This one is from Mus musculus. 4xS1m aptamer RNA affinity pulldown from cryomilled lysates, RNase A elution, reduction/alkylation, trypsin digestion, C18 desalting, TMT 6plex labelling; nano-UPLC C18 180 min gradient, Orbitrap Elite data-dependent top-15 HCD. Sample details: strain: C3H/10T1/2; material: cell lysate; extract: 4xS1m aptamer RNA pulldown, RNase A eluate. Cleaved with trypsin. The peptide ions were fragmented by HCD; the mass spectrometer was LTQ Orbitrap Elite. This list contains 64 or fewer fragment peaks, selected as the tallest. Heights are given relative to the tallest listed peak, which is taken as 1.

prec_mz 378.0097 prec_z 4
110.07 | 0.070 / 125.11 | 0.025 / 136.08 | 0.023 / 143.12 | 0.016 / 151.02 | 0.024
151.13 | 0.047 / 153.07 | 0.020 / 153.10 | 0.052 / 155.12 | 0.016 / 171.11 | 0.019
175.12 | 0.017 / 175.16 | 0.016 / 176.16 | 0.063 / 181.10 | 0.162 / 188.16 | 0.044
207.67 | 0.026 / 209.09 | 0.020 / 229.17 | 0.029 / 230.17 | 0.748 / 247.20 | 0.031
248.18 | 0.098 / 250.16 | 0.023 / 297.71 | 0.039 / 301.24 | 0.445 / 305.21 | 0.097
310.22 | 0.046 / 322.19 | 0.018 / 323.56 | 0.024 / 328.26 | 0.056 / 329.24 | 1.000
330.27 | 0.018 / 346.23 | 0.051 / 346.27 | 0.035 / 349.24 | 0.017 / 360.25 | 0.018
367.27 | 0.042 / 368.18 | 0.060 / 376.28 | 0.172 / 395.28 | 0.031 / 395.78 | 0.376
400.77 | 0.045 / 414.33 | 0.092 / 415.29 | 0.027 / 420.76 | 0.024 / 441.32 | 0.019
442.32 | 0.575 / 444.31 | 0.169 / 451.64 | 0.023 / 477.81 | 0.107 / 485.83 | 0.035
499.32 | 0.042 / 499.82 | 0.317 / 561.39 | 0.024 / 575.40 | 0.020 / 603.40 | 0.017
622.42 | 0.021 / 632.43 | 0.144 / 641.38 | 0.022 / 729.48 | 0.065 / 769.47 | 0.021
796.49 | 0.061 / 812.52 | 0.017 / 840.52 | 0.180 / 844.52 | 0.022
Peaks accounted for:
| m/z | ion |
|---|---|
| 329.24 | b1 |
| 230.17 | cleaved tag |
| 442.32 | b2 |
| 301.24 | a1 |
| 395.78 | y3^2 |
| 376.28 | y1 |
| 444.31 | y4^2 |
| 181.10 | internal PT[Dehydrated] |
| 414.33 | a2 |
| 153.10 | internal PT[Dehydrated]-CO |
| 367.27 | y2^2 |
| 485.83 | y5^2 |
| 415.29 | internal GK[TMT6plex] |
| 622.42 | b4 |
Best hit: [TMT6plex]-VIPT[Dehydrated]PGK[TMT6plex]K[TMT6plex]
Assignment confidence: 90%
Mods: a TMT 6/10/11-plex tag on the N-terminus, dehydration on T4, a TMT 6/10/11-plex tag on K7 and a TMT 6/10/11-plex tag on K8
Calculated monoisotopic mass: 1508.0059 Da
Matched intensity: 63%
From protein: Nucleolin (Ncl, P09405)
Residues whose order the peaks leave open: none